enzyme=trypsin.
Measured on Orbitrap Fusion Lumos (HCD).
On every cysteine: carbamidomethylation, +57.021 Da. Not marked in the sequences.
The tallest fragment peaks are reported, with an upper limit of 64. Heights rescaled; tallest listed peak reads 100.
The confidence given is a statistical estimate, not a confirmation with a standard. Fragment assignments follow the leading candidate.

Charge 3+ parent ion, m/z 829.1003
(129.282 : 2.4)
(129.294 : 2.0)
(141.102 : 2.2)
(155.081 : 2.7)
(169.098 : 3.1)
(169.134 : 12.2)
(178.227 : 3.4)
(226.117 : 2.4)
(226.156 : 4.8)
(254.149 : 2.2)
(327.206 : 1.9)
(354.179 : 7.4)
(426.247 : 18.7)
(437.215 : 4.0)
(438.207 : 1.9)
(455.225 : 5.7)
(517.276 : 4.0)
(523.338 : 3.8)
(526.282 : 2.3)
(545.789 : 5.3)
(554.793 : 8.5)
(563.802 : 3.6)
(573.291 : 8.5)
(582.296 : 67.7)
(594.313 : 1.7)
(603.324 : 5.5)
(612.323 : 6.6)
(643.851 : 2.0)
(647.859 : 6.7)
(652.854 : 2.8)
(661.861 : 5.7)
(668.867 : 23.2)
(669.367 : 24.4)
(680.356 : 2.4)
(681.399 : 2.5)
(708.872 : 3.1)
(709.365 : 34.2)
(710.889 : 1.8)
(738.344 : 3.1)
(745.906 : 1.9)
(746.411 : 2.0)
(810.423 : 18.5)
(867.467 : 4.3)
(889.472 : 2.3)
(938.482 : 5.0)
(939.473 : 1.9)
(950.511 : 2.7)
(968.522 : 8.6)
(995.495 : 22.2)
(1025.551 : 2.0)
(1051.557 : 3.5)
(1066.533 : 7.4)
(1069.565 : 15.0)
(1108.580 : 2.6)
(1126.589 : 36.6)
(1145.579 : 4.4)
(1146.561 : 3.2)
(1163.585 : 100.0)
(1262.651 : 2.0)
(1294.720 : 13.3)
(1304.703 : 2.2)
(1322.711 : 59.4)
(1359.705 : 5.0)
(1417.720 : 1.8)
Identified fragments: 426.25: y4+, 709.37: y7+ +PGE, 810.42: y8+ +T, 938.48: y9+ +Q, 995.50: y10+ +G, 1066.53: y11+ +A, 1163.59: y12+ +P, 582.30: y12++, 1262.65: y13+ +V, 1359.71: y14+ +P, 680.36: y14++, 708.87: y15++ +G, 523.34: b5+, 681.40: b7+ +SA, 867.47: b9+ +EG, 968.52: b10+ +T, 1069.57: b11+ +T, 1126.59: b12+ +G, 563.80: b12++, 612.32: b13++ +P, 1322.71: b14+ +V, 661.86: b14++, 745.91: b16++ +PA, 1145.58: y12-H2O+, 1146.56: y12-NH3+, 573.29: y12-H2O++, 950.51: b10-H2O+, 1051.56: b11-H2O+, 526.28: b11-H2O++, 1108.58: b12-H2O+, 554.79: b12-H2O++, 603.32: b13-H2O++, 1304.70: b14-H2O+, 652.85: b14-H2O++, 1294.72: a14+, 141.10: internal PA-CO, 155.08: internal GP, 169.10: internal PA, 226.12: internal PAG, 254.15: internal GPV, 354.18: internal PAGQ, 455.23: internal PAGQT, 746.41: b16++ M+1
Peptide candidates:
* RLGPVSAEGTTGPVPAGQTPGEPGPR	0.99
Theoretical neutral mass: 2484.2721 Da
Precursor error: +2.8 ppm
Backbone bonds with an ion: 14 of 25
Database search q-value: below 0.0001
Neutral mass: 2484.279 Da
Stretches of unproven order: R1-V5, S6-A7, E8-G9, P20-E22, P23-R26